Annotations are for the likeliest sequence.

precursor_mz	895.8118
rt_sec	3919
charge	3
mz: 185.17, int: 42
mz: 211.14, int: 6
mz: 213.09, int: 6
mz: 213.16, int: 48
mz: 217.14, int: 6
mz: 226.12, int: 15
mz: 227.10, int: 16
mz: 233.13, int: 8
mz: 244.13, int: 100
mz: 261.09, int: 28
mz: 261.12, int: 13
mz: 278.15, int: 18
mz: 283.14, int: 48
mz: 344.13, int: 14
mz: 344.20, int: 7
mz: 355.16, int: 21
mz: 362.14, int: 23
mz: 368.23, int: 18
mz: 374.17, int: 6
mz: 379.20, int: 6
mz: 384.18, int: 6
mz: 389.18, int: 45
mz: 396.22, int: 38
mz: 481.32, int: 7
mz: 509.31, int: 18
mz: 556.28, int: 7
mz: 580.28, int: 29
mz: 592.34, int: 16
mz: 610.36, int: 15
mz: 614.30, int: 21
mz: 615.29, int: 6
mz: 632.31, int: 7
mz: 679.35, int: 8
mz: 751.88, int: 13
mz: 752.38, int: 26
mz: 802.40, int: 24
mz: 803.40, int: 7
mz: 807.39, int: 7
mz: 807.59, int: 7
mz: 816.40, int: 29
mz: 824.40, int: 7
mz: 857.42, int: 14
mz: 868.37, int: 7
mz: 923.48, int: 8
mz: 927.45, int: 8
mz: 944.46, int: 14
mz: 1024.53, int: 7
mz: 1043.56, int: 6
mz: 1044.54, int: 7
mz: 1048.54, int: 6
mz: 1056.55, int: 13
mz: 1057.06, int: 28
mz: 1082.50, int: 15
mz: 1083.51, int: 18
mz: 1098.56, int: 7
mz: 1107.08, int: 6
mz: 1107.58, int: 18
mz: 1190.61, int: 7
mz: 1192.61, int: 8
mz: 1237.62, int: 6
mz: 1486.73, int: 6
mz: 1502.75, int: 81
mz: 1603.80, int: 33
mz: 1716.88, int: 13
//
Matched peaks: y2 278.15 | y5 580.28 | y6 679.35 | y7 816.40 | y8 944.46 | y10 1190.61 | y13 1502.75 | y13²⁺ 751.88 | y14 1603.80 | y14²⁺ 802.40 | y15 1716.88 | y19²⁺ 1056.55 | y20²⁺ 1107.08 | b2 213.16 | b3 344.20 | y2-NH3 261.12 | y3-NH3 389.18 | y8-NH3 927.45 | y20-NH3²⁺ 1098.56 | b5-H2O 556.28 | b19-H2O²⁺ 1044.54 | a2 185.17 | int. ME 261.09 | int. PAN 283.14 | int. MET-H2O 344.13 | int. MET 362.14 | int. LME 374.17 | int. PANL 396.22 | int. PANLL 509.31 | int. PANLLT 610.36 | y19²⁺ iso1 1057.06
Top hit: VLMETPANLLTPTNFVQHVSSQMK
ID confidence: 90%
Molecular formula: C118H193N31O36S2; Theoretical neutral mass: 2684.3666 Da; Error: +17.5 ppm; Share of listed intensity explained: 61%; Bond coverage: 13 of 23; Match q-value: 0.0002; Organism: Dictyostelium discoideum; Residues whose order the peaks leave open: V1-L2, P6-L9, P12-N14, F15-V16, S20-Q22, M23-K24

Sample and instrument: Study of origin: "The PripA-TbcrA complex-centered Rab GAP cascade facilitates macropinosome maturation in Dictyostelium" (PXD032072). Origin (species): Dictyostelium discoideum. enzyme=trypsin. For these measurements the instrument was Q Exactive and fragmentation was done by HCD.